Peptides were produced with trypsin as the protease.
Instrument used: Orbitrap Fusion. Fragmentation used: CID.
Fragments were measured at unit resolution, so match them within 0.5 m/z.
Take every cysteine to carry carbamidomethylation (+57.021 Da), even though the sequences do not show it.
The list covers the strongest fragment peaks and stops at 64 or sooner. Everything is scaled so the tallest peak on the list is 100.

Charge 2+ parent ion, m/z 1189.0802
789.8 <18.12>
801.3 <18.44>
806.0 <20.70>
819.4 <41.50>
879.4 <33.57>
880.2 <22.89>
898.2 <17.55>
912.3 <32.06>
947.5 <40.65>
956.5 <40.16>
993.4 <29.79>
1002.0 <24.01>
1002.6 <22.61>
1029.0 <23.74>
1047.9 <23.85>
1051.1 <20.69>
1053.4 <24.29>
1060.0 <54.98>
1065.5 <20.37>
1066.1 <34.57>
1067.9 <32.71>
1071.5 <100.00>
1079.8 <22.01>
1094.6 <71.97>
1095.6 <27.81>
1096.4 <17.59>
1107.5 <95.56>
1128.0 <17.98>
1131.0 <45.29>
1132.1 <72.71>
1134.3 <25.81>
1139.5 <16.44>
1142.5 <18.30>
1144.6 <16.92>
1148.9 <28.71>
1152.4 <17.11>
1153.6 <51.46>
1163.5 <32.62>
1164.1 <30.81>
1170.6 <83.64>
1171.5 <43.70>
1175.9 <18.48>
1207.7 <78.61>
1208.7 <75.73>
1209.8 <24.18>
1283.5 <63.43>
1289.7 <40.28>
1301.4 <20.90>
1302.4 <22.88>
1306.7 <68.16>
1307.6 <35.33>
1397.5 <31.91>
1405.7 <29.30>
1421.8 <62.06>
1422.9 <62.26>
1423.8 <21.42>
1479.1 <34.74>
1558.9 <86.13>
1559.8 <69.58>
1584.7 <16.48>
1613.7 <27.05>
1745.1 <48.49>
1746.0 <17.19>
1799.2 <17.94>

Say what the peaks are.
y7 = 879.4; y9 +NT = 1094.6; y10 +I = 1207.7; y11 +V = 1306.7; y12 +D = 1421.8; y13 +H = 1558.9; y14 +W = 1745.1; y16(2+) +EE = 1002.0; b6 = 819.4; b7 +H = 956.5; b8 +D = 1071.5; b9 +V = 1170.6; b10 +I = 1283.5; b11 +N = 1397.5; b6-H2O = 801.3; b8-H2O = 1053.4; b9-H2O = 1152.4; a9 = 1142.5; y7 13C = 880.2; y9 13C = 1095.6; b9 13C = 1171.5; y11 13C = 1307.6; y12 13C = 1422.9; y13 13C = 1559.8; y14 13C = 1746.0

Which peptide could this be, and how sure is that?
MKDEEWHDVINTNLNSLYR
Probability correct: 0.99

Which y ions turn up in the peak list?
y7, y9, y10, y11, y12, y13, y14 and y16.

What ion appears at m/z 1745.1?
At m/z 1745.1: y14, corresponding to the last 14 residues (WHDVINTNLNSLYR), charge 1+.

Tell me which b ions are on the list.
b6, b7, b8, b9, b10 and b11.